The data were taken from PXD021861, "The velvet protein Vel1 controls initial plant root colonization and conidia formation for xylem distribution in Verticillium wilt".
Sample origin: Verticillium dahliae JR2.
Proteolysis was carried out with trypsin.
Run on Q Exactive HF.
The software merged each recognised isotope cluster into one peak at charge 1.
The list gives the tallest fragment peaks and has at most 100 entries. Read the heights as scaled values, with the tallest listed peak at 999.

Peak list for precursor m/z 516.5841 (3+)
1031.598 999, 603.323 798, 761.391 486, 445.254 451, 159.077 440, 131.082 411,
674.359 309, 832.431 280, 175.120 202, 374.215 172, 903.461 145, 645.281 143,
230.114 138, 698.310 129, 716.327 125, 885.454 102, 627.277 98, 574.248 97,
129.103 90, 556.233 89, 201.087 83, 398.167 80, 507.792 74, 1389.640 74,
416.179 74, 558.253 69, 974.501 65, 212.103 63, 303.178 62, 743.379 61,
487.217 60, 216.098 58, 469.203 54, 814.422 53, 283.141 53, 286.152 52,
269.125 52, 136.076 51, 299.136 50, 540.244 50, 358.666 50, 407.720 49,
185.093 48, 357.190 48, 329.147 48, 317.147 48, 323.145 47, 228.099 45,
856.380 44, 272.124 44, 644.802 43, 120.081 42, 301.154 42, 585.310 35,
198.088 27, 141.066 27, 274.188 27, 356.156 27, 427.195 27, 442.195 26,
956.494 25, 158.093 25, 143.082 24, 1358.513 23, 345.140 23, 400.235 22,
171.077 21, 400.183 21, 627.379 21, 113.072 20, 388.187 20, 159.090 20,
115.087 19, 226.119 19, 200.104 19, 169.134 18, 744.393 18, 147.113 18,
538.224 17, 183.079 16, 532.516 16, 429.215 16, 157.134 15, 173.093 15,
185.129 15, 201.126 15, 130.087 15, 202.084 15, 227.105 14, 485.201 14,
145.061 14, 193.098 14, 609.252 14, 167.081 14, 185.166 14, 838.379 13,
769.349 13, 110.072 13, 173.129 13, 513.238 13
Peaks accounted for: 115.087: int. AA-CO, 131.082: a2, 141.066: b2-H2O, 143.082: int. AA, 145.061: int. SG, 158.093: y1-NH3, 159.077: b2, 173.093: int. AE-CO, 175.120: y1, 183.079: int. AE-H2O, 198.088: int. ASG-H2O, 200.104: int. AQ, 201.087: int. AE, 212.103: b3-H2O, 216.098: int. ASG, 230.114: b3, 272.124: int. AEA, 286.152: y2-NH3, 299.136: b4-H2O, 301.154: int. AAAS, 303.178: y2, 317.147: b4, 329.147: int. GAEA, 345.140: int. SGAE, 356.156: b5-H2O, 357.190: y3-NH3, 374.215: y3, 427.195: b6-H2O, 445.254: y4, 556.233: b7-H2O, 574.248: b7, 585.310: y6-H2O, 603.323: y6, 627.277: b8-H2O, 645.281: b8, 674.359: y7, 698.310: b9-H2O, 716.327: b9, 743.379: y8-H2O, 761.391: y8, 769.349: b10-H2O, 814.422: y9-H2O, 832.431: y9, 856.380: b11-H2O, 885.454: y10-H2O, 903.461: y10, 956.494: y11-H2O, 974.501: y11
Proposed sequence: SAASGAEAAASASAAAQR - almost certain
Theoretical neutral mass: 1546.7336 Da
Precursor mass error: -2.0 ppm
Cleavages seen: 13 of 17
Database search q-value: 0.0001
Precursor neutral mass: 1546.730 Da